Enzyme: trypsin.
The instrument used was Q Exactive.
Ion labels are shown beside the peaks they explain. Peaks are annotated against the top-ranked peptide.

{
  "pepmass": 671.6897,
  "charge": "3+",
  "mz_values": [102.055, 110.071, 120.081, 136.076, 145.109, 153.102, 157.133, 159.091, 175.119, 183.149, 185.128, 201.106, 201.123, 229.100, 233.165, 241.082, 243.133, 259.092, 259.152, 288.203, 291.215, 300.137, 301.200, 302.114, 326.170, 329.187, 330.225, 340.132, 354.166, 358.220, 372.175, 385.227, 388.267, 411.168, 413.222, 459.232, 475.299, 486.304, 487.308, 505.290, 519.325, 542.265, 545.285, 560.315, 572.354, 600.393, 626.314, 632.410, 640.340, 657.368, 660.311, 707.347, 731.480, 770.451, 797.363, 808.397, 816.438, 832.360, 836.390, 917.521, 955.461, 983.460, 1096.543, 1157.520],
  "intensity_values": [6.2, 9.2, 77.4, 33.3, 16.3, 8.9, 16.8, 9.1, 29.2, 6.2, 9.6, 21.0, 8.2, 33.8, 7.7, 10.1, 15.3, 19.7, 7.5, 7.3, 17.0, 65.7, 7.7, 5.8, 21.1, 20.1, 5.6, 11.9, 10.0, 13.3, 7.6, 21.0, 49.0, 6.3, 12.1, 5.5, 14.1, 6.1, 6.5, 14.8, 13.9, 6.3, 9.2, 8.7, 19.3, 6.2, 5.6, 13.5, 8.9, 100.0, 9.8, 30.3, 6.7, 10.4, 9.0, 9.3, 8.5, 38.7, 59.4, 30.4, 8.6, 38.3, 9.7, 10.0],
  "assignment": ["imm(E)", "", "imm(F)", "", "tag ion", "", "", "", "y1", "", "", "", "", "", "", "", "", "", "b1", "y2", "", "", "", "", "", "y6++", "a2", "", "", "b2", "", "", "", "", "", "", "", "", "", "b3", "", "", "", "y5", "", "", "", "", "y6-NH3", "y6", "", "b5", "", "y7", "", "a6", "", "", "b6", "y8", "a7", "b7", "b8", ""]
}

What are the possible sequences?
{"[iTRAQ4plex]-NVFSDEFIFLPGNTLR": "almost certain"}

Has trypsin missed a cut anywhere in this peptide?
None present.

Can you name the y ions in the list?
y1, y2, y5, y6, y7 and y8.

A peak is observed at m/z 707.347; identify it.
The peak at m/z 707.347 is b5: the first 5 residues (NVFSD), charge 1+.